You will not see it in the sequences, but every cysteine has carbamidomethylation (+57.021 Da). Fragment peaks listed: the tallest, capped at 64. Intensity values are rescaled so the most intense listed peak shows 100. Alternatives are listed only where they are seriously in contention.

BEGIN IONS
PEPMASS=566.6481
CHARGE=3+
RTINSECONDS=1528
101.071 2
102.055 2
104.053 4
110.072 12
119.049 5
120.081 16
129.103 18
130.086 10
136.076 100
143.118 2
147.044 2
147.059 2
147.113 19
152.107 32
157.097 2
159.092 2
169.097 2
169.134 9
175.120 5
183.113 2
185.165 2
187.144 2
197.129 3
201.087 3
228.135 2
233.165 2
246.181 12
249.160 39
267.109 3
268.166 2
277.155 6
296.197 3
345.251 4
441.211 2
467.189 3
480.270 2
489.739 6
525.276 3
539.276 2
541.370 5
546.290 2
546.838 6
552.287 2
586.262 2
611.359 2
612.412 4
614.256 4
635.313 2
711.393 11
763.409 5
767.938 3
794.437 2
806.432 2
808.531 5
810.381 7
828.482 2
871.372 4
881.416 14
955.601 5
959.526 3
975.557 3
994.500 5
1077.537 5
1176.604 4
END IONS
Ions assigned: 147.113 (y1+), 246.181 (y2+), 345.251 (y3+), 541.370 (y5+), 612.412 (y6+), 808.531 (y7+), 955.601 (y8+), 546.838 (y9++), 611.359 (y10++), 711.393 (y12++), 767.938 (y13++), 277.155 (b2+), 129.103 (y1-H2O+), 130.086 (y1-NH3+), 249.160 (a2+), 169.097 (AP internal), 169.134 (PV-CO internal), 197.129 (PV internal), 201.087 (AE internal), 267.109 (EH internal), 268.166 (K[Crotonyl]A internal), 296.197 (PVV internal), 467.189 (AEEH internal), 102.055 (Imm-E), 110.072 (Imm-H), 120.081 (Imm-F), 136.076 (Imm-Y)
Peptide: YLAEEHFK[Crotonyl]APVVVK
Conf.: 0.99
Modifications: crotonylation on K8; Chemical formula: C82H124N18O21; Calculated monoisotopic mass: 1696.9188 Da; Precursor error: +2.1 ppm; Share of listed intensity explained: 67%; Source protein: Asparagine--tRNA ligase (asnS, P58694); Residues: 344-357; Neutral mass: 1696.922 Da; Order not fixed by the main ion series: A3-E4, P10-V11

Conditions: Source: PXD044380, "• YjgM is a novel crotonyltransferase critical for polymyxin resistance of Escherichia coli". The sample derives from Escherichia coli. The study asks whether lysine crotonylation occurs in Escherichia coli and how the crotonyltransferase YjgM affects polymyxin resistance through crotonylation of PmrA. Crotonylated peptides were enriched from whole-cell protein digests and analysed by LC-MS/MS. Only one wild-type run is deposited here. The sample: material: whole-cell protein; genotype: wild type; extract: crotonyl-lysine peptide enrichment. The protease used was trypsin. Precursors were fragmented using HCD; instrument: Q Exactive.